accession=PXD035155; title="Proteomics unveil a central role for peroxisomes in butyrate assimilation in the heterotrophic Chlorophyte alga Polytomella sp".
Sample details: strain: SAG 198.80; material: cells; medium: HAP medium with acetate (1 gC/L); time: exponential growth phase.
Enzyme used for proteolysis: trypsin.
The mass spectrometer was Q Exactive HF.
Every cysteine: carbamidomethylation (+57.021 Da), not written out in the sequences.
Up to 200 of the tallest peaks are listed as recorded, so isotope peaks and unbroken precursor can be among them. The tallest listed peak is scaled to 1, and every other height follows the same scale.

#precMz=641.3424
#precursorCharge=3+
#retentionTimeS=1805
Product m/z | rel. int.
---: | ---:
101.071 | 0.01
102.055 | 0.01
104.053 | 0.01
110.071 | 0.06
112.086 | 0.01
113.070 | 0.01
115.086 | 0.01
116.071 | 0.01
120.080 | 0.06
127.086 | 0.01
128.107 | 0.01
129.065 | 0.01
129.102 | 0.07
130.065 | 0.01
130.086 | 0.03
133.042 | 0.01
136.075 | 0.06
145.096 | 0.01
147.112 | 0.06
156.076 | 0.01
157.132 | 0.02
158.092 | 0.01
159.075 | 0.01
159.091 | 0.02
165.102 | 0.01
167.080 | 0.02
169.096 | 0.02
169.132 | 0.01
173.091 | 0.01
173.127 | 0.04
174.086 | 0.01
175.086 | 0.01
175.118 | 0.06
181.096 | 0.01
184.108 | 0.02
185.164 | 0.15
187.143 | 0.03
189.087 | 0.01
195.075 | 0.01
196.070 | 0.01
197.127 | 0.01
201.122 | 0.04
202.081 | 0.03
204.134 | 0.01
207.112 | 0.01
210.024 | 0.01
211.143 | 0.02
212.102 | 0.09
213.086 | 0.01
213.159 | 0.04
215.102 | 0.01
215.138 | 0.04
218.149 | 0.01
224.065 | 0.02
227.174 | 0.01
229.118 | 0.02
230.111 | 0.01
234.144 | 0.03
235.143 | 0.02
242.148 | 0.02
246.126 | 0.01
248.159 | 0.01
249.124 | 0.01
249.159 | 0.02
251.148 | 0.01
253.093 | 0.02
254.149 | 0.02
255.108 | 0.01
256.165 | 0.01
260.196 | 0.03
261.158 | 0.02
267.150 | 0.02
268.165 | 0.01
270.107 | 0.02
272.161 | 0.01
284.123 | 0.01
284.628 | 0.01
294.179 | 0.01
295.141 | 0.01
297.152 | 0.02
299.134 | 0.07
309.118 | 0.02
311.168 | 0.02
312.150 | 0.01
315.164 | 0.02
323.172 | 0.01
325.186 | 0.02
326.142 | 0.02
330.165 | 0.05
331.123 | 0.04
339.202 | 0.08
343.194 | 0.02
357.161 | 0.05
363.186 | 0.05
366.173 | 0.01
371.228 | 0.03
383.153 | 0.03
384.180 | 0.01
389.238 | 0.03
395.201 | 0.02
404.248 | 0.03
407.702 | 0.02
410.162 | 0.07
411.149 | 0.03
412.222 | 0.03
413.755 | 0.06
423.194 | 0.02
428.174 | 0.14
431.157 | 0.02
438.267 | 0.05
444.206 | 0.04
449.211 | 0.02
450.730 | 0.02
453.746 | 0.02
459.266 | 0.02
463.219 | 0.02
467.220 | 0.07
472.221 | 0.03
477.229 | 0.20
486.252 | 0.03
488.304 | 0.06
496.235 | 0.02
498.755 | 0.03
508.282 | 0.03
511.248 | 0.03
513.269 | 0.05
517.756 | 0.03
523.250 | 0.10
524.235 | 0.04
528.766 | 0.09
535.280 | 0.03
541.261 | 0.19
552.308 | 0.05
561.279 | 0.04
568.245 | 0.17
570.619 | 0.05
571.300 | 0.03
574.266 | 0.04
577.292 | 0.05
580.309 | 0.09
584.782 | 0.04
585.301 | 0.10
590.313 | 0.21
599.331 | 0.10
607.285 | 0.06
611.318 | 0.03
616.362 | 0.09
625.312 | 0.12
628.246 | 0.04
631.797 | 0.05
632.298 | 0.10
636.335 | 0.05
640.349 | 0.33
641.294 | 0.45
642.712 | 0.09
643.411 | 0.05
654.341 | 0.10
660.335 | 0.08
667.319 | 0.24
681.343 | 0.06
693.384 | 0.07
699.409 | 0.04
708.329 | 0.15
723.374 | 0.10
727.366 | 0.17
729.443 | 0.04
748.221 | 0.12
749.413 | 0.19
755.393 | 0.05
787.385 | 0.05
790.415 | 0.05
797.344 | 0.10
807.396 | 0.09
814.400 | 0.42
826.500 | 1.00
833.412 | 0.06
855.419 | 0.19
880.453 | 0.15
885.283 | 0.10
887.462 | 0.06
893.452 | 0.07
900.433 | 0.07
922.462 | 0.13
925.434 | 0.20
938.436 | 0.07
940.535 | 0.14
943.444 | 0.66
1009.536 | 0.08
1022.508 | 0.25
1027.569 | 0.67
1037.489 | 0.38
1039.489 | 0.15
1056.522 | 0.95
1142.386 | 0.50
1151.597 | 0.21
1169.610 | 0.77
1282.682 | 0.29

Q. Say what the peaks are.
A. 147.11 (y1) | 363.19 (y3) | 477.23 (y4) | 590.31 (y5) | 727.37 (y6) | 814.40 (y7) | 407.70 (y7 2+) | 943.44 (y8) | 472.22 (y8 2+) | 1056.52 (y9) | 528.77 (y9 2+) | 1169.61 (y10) | 585.30 (y10 2+) | 1282.68 (y11) | 855.42 (y15 2+) | 213.16 (b2) | 129.10 (y1-H2O) | 130.09 (y1-NH3) | 173.09 (y3-H2O 2+) | 230.11 (y4-H2O 2+) | 925.43 (y8-H2O) | 463.22 (y8-H2O 2+) | 1039.49 (y9-NH3) | 1151.60 (y10-H2O) | 185.16 (a2) | 299.13 (int PNS) | 311.17 (int VPN) | 330.17 (int SEL) | 331.12 (int NSE) | 428.17 (int PNSE) | 444.21 (int NSEL) | 467.22 (int LESH) | 541.26 (int PNSEL) | 654.34 (int PNSELL) | 102.06 (E immonium) | 110.07 (H immonium)

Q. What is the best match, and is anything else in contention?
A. IVPNSELLLESHINTDK
ID confidence: 0.99
Other possibilities: none in contention

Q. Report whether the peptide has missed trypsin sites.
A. Zero.

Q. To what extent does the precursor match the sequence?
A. theoretical_mz=641.3458; error=-5.3 ppm.

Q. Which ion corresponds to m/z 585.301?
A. The peak at m/z 585.301 is the ion y10 2+, which here means the last 10 residues (LLESHINTDK), charge 2+.